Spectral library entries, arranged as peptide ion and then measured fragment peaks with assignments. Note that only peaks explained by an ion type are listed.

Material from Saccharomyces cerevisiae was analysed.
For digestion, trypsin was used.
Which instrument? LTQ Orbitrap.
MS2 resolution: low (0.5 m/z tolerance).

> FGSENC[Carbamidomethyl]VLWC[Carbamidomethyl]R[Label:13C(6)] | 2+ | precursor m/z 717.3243
- 517.3  5 "b5-H2O"
- 615.2  11 "y9 2+"
- 640.3  82 "y4"
- 641.4  6 "y4 isotope"
- 678.2  7 "b6-NH3"
- 695.1  13 "b6"
- 708.1  100 "precursor-H2O 2+"
- 739.5  25 "y5"
- 740.5  5 "y5 isotope"
- 776.2  11 "b7-H2O"
- 794.3  9 "b7"
- 899.4  32 "y6"
- 1013.6  31 "y7"
- 1014.5  5 "y7 isotope"
- 1142.4  8 "y8"
- 1229.7  5 "y9"
Estimated probability: 99%

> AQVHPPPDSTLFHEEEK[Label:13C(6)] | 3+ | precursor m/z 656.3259
- 200.1  2 "b2"
- 436.3  11 "b4"
- 437.3  2 "b4 isotope"
- 563.4  17 "y9 2+ or b11-H2O 2+"
- 620.4  43 "y10 2+"
- 717.7  13 "y12 2+"
- 766.7  100 "y13 2+"
- 835.1  17 "y14 2+"
- 842.4  11 "b8"
- 937.4  3 "y7"
- 1030.6  2 "b10"
Estimated probability: 99%

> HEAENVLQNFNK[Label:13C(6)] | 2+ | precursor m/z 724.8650
- 320.3  17 "b3-H2O"
- 581.3  10 "b5"
- 662.5  9 "b6-H2O"
- 663.4  9 "b6-NH3"
- 680.3  58 "b6"
- 769.5  33 "y6"
- 868.7  9 "y7"
- 982.8  30 "y8"
- 1111.5  26 "y9"
- 1182.6  100 "b10 or y10"
- 1311.8  23 "y11"
Estimated probability: 99%